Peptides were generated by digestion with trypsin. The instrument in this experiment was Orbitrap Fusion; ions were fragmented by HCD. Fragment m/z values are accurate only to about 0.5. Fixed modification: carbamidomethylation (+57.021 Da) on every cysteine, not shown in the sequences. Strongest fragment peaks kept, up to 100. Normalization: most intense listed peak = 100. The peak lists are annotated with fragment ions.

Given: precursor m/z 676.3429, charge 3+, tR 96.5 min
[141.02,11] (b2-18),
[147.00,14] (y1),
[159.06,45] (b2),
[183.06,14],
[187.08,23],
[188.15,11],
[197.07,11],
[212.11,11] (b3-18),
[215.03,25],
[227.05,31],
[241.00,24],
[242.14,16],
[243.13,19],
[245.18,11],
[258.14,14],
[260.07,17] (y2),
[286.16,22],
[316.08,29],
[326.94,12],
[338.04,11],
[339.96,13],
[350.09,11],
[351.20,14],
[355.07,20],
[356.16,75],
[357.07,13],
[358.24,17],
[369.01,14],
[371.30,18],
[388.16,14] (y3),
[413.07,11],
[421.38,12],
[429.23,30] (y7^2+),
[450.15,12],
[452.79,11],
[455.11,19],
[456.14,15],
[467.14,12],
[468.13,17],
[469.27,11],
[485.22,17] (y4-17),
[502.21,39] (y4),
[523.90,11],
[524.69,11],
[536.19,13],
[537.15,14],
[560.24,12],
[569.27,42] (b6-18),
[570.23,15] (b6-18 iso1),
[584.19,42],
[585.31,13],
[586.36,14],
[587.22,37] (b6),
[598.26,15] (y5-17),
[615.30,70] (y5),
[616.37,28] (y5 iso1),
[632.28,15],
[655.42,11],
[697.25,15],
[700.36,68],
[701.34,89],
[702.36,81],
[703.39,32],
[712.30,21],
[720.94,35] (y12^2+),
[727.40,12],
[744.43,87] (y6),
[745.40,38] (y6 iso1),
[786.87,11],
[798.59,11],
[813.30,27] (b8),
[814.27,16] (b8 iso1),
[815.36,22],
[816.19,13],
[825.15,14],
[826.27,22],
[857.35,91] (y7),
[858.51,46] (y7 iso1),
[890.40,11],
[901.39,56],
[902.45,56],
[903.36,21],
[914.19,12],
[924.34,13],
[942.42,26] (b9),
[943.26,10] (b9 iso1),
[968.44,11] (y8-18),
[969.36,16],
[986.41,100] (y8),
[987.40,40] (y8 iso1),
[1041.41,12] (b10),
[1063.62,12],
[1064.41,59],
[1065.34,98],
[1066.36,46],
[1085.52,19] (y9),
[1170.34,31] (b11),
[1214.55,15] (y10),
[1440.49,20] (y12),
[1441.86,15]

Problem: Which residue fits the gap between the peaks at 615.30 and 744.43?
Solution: Spacing 129.13 -> glutamate (E), residue mass 129.04.

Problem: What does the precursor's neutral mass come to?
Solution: Using (m/z − 1.00728) × 3, the mass is 2026.007 Da.

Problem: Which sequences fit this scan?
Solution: GTADELPEEVEIELNQLK
Estimated confidence: 99%

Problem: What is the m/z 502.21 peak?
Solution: Peak m/z 502.21 -> y4: the last 4 residues (NQLK), charge 1+.

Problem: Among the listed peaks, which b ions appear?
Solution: b2, b6, b8, b9, b10 and b11.